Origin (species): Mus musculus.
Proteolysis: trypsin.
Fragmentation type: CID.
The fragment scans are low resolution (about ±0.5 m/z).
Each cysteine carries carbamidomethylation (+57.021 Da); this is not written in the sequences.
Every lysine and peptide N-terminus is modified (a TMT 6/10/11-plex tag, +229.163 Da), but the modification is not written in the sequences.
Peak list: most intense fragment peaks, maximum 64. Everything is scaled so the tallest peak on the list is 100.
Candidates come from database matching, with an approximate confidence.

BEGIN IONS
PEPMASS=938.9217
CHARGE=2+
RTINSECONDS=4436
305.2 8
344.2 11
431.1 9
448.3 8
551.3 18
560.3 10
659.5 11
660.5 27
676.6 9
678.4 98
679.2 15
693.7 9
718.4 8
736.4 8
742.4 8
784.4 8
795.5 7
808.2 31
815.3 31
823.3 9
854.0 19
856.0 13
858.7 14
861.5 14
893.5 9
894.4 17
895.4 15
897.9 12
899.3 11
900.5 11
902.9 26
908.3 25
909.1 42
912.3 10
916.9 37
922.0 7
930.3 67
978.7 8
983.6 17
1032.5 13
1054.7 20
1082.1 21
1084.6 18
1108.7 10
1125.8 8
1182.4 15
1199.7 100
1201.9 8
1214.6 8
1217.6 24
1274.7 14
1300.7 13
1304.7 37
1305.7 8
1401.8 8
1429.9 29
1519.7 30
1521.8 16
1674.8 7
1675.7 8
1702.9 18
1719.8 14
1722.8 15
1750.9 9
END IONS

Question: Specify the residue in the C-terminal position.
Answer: Arginine, R.

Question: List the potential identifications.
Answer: QSQSYCTDTECLR
Confidence in the match: 0.99

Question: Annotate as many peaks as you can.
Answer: y3 at 448.3, y4-NH3 at 560.3, b4 at 660.5, y5 at 678.4, y5 iso1 at 679.2, a5 at 795.5, b5 at 823.3, y7 at 894.4, parent-H2O++ at 930.3, b6 at 983.6, y8 at 1054.7, b7 at 1084.6, b8 at 1199.7, y9 at 1217.6, b9 at 1300.7, y10 at 1304.7, y10 iso1 at 1305.7, b10 at 1429.9, y12 at 1519.7, a12 at 1674.8, b12 at 1702.9